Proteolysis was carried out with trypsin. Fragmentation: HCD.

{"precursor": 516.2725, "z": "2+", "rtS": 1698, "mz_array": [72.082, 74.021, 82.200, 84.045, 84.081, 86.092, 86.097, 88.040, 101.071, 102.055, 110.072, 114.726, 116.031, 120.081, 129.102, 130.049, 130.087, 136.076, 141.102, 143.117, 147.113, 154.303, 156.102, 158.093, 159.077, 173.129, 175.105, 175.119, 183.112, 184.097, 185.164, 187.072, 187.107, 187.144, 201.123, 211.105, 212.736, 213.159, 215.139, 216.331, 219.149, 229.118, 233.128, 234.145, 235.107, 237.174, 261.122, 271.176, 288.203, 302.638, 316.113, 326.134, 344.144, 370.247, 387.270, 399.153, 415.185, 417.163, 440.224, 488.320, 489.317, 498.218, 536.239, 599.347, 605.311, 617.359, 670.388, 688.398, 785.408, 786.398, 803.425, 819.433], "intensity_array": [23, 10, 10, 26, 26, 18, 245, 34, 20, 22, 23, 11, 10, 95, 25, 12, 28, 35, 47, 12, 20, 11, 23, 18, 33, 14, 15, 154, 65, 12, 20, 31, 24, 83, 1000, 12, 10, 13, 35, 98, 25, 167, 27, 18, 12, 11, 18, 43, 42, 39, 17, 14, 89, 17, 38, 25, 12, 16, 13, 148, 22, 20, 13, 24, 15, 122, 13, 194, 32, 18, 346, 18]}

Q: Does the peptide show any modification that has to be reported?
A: The answer is no.

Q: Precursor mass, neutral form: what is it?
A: 1030.530 Da [(m/z − 1.00728) × 2].

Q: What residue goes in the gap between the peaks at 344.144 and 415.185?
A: The gap equals 71.041 and corresponds to alanine (A), which has a residue mass of 71.037.

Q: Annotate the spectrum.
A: 201.123 [a2] | 803.425 [y7] | 86.097 [L/I immonium] | 688.398 [y6] | 229.118 [b2] | 175.119 [y1] | 488.320 [y4] | 617.359 [y5] | 344.144 [b3] | 271.176 [y2-NH3] | 288.203 [y2] | 387.270 [y3] | 88.040 [a1] | 159.077 [internal DA-CO] | 785.408 [y7-H2O] | 187.072 [internal DA] | 84.045 [E-H2O immonium] | 599.347 [y5-H2O] | 72.082 [V immonium] | 102.055 [E immonium] | 185.164 [internal VL-CO] | 158.093 [y1-NH3] | 786.398 [y7-NH3] | 370.247 [y3-NH3] | 316.113 [internal DAE] | 417.163 [internal DAET] | 326.134 [b3-H2O] | 213.159 [internal VL] | 670.388 [y6-H2O] | 211.105 [b2-H2O] | 415.185 [b4]

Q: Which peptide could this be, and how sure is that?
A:
* DLDAETVLR: near certain, 99%

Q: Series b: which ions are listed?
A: b2, b3 and b4.

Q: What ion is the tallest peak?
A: The ion a2 accounts for m/z 201.123: the first 2 residues (DL), charge 1+, minus CO.

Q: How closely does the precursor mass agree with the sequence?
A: Calculated m/z: 516.2720; error: +0.9 ppm.